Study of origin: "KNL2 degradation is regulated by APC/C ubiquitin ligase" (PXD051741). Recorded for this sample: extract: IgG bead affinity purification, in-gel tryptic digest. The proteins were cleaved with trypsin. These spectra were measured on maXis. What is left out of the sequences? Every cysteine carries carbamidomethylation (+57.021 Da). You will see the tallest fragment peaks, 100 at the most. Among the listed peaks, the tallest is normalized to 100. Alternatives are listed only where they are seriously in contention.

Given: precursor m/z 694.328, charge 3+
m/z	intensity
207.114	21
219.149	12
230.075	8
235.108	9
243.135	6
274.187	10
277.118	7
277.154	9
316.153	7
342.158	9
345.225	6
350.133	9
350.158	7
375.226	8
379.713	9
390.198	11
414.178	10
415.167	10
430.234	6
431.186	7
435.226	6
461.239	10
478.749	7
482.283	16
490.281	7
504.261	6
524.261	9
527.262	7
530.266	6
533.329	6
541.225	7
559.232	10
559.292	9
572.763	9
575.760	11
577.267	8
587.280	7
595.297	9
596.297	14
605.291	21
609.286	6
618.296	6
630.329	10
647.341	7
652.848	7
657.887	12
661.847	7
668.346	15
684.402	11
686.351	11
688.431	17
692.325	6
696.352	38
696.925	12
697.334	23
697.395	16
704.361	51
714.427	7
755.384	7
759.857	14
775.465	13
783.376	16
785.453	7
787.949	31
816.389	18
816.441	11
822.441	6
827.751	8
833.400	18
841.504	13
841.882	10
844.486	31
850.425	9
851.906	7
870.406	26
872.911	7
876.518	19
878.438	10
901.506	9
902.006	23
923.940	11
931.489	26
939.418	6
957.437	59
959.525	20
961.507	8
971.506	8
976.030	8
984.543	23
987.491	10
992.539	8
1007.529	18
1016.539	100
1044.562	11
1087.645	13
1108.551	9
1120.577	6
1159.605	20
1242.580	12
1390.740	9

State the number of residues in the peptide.
Residues: 19.

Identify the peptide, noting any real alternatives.
  SFGSALEFVWSSDGEHAVR	0.99

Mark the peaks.
274.19 y_2+, 345.23 y_3+, 482.28 y_4+, 668.35 y_6+, 783.38 y_7+, 870.41 y_8+, 957.44 y_9+, 1242.58 y_11+, 759.86 y_13++, 816.39 y_14++, 851.91 y_15++, 923.94 y_17++, 235.11 b_2+, 692.33 b_7+, 939.42 y_9-H2O+, 207.11 a_2+

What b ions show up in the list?
b2 and b7.

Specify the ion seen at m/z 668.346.
m/z 668.346 = y_6+; the last 6 residues (GEHAVR), charge 1+.

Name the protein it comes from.
Coatomer subunit beta'-1 (At1g79990, Q9CAA0), residues 387 to 405 (other genes whose proteins hold it: 3).